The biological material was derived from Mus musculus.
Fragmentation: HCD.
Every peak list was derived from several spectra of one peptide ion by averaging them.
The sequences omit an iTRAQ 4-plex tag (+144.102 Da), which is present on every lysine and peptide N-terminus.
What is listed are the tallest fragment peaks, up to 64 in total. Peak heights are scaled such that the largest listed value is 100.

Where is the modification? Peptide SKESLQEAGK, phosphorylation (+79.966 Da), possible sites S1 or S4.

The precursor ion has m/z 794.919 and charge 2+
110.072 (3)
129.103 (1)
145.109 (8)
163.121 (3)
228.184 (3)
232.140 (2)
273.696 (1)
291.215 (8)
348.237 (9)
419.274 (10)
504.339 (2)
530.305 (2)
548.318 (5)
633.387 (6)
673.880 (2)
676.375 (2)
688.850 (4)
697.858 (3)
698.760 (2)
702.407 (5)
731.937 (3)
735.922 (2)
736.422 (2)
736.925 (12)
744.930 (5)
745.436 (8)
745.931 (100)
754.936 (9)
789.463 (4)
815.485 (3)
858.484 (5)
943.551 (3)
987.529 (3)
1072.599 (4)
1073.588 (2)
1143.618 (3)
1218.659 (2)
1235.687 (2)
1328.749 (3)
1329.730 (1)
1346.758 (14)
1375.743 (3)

b1 at 232.140, b2 at 504.339 and b3 at 633.387: consistent with S4, not with S1. The modification resides on S4; written in full, SKES(+79.97)LQEAGK.

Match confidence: high, 99%
Ion assignments:
tag ion: 145.11
b1: 232.14
y1: 291.22
y2: 348.24
y3: 419.27
b2: 504.34
y4-H2O: 530.31
y4: 548.32
b3: 633.39
y5: 676.38
b4-H3PO4: 702.41
prec-H3PO4^2: 745.93
y6: 789.46
b5-H3PO4: 815.49
y7-H3PO4: 858.48
b6-H3PO4: 943.55
y8-H3PO4: 987.53
b7-H3PO4: 1072.60
b7-H3PO4 M+1: 1073.59
b8-H3PO4: 1143.62